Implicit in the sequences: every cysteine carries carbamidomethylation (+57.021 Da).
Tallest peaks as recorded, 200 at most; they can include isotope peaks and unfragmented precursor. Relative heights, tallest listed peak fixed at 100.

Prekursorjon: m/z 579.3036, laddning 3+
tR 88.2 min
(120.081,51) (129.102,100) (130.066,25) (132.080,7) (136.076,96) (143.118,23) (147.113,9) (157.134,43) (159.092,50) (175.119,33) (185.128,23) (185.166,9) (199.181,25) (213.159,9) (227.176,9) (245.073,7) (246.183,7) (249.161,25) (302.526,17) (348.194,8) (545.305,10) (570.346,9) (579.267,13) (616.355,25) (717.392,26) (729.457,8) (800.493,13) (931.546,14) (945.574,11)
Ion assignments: 136.076 [immonium Y], 157.134 [a(2)], 159.092 [immonium W], 175.119 [y(1)], 185.128 [b(2)], 348.194 [b(3)], 545.305 [y(4)], 717.392 [y(6)]
ID: ALYIGVSEWTAEQLR (0.90)
Chemical formula: C79H122N20O24; Calculated monoisotopic mass: 1734.8941 Da; Precursor error: -2.9 ppm; Intensity explained: 41%; Backbone bonds with an ion: 5 of 14

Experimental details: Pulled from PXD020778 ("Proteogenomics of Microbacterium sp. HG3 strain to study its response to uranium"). The analysed material came from Microbacterium sp. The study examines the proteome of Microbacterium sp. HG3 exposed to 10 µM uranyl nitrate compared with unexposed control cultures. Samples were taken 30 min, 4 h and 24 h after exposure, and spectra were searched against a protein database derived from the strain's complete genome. Experimental condition: strain: HG3. Protein digestion was performed with trypsin. Measured on Q Exactive HF.